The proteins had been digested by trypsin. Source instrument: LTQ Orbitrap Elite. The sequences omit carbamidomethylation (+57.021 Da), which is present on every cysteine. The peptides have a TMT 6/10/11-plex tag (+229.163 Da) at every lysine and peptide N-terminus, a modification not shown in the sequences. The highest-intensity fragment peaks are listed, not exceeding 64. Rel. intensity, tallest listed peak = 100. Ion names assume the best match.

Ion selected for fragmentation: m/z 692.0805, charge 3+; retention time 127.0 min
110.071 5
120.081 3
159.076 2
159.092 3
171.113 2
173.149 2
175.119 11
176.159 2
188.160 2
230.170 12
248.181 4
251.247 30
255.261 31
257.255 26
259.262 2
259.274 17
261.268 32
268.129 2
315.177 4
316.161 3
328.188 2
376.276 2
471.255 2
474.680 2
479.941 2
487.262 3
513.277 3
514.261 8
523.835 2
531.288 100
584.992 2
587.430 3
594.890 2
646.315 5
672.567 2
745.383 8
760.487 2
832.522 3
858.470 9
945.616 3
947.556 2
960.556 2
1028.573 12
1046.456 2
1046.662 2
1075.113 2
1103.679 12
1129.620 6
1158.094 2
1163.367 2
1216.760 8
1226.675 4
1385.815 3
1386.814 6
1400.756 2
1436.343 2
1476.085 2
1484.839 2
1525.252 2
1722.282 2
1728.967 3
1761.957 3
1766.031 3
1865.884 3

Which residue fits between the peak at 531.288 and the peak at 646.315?
Gap of 115.027 observed, consistent with residue mass 115.027 for aspartate (D).

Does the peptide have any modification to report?
Modifications to report: none.

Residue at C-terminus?
Arginine (R)

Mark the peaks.
175.119  y1+ +R
531.288  y5+
646.315  y6+ +D
745.383  y7+ +V
858.470  y8+ +L
1028.573  y10+ +GL
1129.620  y11+ +T
1400.756  y14+ +TGL
587.430  b1+ +K
832.522  b4+ +STG
945.616  b5+ +L
1046.662  b6+ +T
523.835  b6++
1103.679  b7+ +G
1216.760  b8+ +L
315.177  y3-H2O+
316.161  y3-NH3+
513.277  y5-H2O+
514.261  y5-NH3+
159.076  int(TG)
171.113  int(GL)
328.188  int(LVD)
230.170  whole tag

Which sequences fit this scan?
{"KSTGLTGLLVDPTSAR": "confident, 99%"}